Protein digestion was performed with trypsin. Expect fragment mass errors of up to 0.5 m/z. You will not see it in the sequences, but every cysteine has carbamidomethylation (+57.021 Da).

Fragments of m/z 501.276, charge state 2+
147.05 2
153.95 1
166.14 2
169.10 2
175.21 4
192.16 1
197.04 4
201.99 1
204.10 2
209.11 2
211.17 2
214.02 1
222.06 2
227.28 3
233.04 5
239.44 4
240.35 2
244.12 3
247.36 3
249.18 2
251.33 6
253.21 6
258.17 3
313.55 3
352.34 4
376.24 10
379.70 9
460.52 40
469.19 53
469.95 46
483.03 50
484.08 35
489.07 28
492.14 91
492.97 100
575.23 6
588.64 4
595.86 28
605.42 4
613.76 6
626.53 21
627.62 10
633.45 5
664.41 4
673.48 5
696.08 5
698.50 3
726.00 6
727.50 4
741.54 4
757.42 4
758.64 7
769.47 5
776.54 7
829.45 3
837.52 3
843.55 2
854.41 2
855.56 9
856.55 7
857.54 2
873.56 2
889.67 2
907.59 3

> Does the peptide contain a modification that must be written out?
Yes, it is modified: oxidation on M1.

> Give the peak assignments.
ion	m/z
y5	626.53
y6	741.54
b6	727.50
b7	855.56
b3 or y3	376.24
precursor-H2O²⁺	492.14
y5 13C	627.62
b7 13C	856.55

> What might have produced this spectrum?
#1 M(ox)LDHLTKK (confident)

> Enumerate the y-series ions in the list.
y5 and y6.